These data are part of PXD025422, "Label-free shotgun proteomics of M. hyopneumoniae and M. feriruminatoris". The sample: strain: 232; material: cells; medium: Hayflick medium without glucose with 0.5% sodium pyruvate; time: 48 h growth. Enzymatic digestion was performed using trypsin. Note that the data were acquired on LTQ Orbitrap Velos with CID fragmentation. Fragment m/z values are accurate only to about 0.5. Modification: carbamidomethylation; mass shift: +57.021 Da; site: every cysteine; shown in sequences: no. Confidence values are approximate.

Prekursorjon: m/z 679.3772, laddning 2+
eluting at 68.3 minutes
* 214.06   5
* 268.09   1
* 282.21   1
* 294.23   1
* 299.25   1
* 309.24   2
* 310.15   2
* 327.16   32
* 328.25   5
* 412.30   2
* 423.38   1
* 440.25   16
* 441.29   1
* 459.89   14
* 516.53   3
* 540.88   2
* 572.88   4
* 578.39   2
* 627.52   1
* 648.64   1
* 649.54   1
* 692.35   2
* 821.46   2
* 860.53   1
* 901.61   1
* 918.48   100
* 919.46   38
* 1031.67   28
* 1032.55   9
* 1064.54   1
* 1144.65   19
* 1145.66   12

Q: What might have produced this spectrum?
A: NVIIPENGQVFK - secure

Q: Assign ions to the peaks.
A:
ion	m/z
b2	214.06
y2	294.23
a3	299.25
b3-H2O	309.24
b3	327.16
b4	440.25
b4 M+1	441.29
y8++	459.89
y9++	516.53
y10++	572.88
y6	692.35
y8	918.48
y8 M+1	919.46
y9	1031.67
y9 M+1	1032.55
b10	1064.54
y10	1144.65
y10 M+1	1145.66

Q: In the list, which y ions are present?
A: y2, y6, y8, y9 and y10.

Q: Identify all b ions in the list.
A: b2, b3, b4 and b10.

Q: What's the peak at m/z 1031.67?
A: m/z 1031.67 is assigned as y9, that is, the last 9 residues (IPENGQVFK), charge 1+.

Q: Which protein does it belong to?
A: Serine protease, subtilase family active site (mhp287, Q601B5, Mesomycoplasma hyopneumoniae), residues 412 to 423.